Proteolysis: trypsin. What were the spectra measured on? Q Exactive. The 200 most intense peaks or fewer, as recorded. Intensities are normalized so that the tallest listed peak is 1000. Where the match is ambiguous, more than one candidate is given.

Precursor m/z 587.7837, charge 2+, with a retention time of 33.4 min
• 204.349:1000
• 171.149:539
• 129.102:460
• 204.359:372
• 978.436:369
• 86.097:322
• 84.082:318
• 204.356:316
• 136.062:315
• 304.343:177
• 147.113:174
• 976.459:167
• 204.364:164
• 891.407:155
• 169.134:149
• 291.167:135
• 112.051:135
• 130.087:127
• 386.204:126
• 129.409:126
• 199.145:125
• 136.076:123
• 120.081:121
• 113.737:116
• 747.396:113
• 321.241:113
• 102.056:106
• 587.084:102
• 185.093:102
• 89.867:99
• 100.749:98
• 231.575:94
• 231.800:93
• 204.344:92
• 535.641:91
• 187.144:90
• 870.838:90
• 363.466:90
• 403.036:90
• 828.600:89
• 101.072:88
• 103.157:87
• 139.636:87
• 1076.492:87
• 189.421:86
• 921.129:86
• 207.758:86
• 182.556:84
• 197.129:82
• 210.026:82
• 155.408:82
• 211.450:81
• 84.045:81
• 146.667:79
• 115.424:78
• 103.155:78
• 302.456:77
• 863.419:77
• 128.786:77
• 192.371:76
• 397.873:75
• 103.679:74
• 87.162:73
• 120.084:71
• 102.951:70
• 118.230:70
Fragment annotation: y1 (147.113) | y3 (291.167) | y8 (891.407) | y9 (978.436) | b2 (197.129) | y1-H2O (129.102) | y1-NH3 (130.087) | a2 (169.134) | imm(E-H2O) (84.045) | imm(K-NH3) (84.082) | imm(L/I) (86.097) | imm(E) (102.056)
Match: VPSDNELEGSK (high)
Formula: C48H79N13O21 | Calculated monoisotopic mass: 1173.5513 Da | Precursor error: +1.3 ppm | Share of listed intensity explained: 25% | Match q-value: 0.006 | Precursor neutral mass: 1173.553 Da | Residues whose order the peaks leave open: V1-P2, D4-E8, G9-S10